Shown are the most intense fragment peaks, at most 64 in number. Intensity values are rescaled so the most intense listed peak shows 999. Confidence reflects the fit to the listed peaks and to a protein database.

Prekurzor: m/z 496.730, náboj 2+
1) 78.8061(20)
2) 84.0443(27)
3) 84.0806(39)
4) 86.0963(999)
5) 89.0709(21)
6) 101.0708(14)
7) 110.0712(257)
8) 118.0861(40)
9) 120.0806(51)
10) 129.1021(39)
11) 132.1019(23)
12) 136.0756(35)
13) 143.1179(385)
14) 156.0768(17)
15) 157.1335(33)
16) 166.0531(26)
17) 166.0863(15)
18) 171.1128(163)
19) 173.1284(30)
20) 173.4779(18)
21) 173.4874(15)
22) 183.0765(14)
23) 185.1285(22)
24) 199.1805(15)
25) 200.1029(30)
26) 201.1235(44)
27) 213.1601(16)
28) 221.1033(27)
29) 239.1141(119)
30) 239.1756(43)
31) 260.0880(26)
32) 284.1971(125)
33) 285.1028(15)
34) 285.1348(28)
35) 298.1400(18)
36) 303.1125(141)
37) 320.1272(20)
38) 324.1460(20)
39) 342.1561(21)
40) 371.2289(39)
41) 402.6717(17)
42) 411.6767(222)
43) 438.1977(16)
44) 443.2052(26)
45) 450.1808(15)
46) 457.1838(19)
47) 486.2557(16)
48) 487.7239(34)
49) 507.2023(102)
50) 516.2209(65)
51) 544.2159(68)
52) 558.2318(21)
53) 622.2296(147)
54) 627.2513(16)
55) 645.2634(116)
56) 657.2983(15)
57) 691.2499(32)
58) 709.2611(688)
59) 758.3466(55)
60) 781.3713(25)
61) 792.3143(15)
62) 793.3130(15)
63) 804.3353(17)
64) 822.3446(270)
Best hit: GLISDGFHM(+15.99) (high, 99%)
Modified residues: oxidation on M9
Calculated monoisotopic mass: 991.4433 Da
Intensity explained: 84%
Cleavages seen: 7 of 8
Organism: Homo sapiens
Interpreted peaks: y1 (166.0531), y2 (303.1125), y3 (450.1808), y4 (507.2023), y5 (622.2296), y6 (709.2611), y7 (822.3446), y7²⁺ (411.6767), b2 (171.1128), b3 (284.1971), b4 (371.2289), b5 (486.2557), y2-CH4SO (239.1141), y2-H2O (285.1028), y4-CH4SO (443.2052), y5-CH4SO (558.2318), y6-CH4SO (645.2634), y6-H2O (691.2499), y7-CH4SO (758.3466), y7-H2O (804.3353), y7-H2O²⁺ (402.6717), a2 (143.1179), prec-H2O²⁺ (487.7239), int IS-CO (173.1284), int IS (201.1235), int SDG (260.0880), int FH (285.1348), int GFH (342.1561), int DGFH (457.1838), imm. L/I (86.0963), imm. H (110.0712), imm. F (120.0806)

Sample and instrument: Species of origin: Homo sapiens. Sample conditions: run type: fraction series; strain: SK-N-MC expressing HLA-A*02:01; material: cells; health: Ewing sarcoma; treatment: interferon gamma; dose: 100 IU/mL; time: 24 h; extract: HLA class I peptides (bb7.2 immunoprecipitation); fraction: 5. Enzyme: none (no digestion step). Instrument: Orbitrap Fusion, HCD.